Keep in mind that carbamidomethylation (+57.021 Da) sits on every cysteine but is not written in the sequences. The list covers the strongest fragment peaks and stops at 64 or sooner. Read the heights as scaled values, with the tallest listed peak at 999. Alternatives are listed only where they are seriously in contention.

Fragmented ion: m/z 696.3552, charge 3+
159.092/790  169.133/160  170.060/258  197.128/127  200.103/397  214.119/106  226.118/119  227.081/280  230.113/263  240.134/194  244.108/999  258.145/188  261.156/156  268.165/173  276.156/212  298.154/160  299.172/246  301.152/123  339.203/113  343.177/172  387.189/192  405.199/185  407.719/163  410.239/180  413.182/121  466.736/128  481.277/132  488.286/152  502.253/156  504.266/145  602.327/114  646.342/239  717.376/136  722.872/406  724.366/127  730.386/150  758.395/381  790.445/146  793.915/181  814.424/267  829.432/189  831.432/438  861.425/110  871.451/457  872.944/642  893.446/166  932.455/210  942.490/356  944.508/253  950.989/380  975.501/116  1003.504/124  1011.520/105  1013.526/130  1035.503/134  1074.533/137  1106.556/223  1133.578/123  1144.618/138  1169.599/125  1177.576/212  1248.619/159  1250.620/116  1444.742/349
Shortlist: no confident match
Observed mass: 2086.044 Da

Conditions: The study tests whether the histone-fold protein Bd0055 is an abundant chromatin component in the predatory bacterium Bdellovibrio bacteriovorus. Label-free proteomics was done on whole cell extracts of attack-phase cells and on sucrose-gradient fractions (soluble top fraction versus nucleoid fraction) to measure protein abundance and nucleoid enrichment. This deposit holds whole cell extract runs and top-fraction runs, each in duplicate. Sample conditions: organism: Bdellovibrio bacteriovorus; material: cells; extract: whole cell extract; method: Q Exactive, HCD, 120 min gradient. Digestion of the proteins employed trypsin. Spectra were acquired by HCD fragmentation.